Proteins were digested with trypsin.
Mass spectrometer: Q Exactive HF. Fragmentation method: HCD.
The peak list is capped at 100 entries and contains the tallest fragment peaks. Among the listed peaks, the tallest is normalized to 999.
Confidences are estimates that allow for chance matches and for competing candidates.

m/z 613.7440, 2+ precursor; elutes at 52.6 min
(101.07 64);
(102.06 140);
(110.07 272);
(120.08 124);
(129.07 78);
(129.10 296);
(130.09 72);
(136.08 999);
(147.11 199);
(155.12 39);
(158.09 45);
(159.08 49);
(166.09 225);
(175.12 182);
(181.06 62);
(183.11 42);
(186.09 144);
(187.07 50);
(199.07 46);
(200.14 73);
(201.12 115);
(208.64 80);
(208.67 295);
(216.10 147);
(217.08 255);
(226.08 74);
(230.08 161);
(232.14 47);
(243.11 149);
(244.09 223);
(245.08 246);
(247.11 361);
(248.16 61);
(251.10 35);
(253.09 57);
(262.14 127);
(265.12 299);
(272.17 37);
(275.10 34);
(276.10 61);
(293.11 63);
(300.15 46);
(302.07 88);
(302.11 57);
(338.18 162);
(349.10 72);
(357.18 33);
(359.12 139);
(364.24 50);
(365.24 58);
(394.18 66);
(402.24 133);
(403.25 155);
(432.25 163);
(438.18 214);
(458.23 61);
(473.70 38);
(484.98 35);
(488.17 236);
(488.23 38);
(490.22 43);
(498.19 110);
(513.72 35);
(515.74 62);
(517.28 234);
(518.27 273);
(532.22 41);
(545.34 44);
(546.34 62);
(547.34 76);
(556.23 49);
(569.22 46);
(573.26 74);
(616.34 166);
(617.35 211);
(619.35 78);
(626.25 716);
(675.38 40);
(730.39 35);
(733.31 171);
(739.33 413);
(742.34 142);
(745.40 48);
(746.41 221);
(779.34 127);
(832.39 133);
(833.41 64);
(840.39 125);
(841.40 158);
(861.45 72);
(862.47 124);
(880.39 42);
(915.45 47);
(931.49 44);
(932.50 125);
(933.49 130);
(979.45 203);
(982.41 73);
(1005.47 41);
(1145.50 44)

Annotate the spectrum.
y1 +K	147.11
y3 +C[Carbamidomethyl]M	438.18
y4 +M	569.22
y5 +G	626.25
y6 +I	739.33
y8 +NE	982.41
b2 +DE	245.08
b3 +N	359.12
b4 +E	488.17
y1-H2O	129.10
y1-NH3	130.09
a2	217.08
int. EIG	300.15
int. GMC[Carbamidomethyl]	349.10
int. NEI	357.18
Imm-E	102.06

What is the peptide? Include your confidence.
{"DENEIGMC[Carbamidomethyl]MK": "99%"}